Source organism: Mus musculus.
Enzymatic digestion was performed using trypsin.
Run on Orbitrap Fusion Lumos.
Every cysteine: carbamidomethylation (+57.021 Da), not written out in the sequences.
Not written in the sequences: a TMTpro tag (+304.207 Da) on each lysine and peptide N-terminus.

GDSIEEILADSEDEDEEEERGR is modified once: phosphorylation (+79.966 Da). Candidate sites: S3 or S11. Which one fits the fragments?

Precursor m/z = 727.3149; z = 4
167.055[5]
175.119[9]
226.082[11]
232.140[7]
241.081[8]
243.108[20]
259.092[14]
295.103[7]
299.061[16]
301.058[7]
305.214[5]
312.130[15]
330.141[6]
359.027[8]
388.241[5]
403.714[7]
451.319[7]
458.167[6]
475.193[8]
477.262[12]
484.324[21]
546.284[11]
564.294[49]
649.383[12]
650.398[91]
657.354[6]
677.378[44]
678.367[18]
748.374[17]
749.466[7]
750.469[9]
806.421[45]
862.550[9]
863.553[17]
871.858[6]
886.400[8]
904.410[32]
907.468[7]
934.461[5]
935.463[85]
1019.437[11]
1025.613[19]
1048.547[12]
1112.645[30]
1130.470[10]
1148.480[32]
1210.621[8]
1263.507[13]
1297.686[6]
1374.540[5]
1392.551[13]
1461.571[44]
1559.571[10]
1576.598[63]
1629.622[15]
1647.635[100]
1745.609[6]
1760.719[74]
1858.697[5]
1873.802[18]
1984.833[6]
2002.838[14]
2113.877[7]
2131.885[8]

Supporting ion data: b3 at 564.294, b5 at 806.421 and b6 at 935.463. Fit: S11, not S3. The modification is located at S11, i.e. GDSIEEILADS(ph)EDEDEEEERGR.

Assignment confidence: 99%
Ions assigned: 1647.635 [y14-H3PO4], 935.463 [b6], 1760.719 [y15-H3PO4], 1576.598 [y13-H3PO4], 564.294 [b3], 806.421 [b5], 1461.571 [y12-H3PO4], 677.378 [b4], 904.410 [y7], 1148.480 [y9], 1873.802 [y16-H3PO4], 259.092 [internal-EE], 2002.838 [b15], 1263.507 [y10], 1392.551 [y11], 477.262 [b2], 649.383 [a4], 1048.547 [b7], 1019.437 [y8], 546.284 [b3-H2O], 1130.470 [y9-H2O], 175.119 [y1], 886.400 [y7-H2O], 241.081 [internal-EE-H2O], 2131.885 [b16], 2113.877 [b16-H2O], 232.140 [y2], 907.468 [a6], 1745.609 [y14], 1984.833 [b15-H2O], 388.241 [y3], 1374.540 [y11-H2O], 1858.697 [y15], 305.214 [whole tag]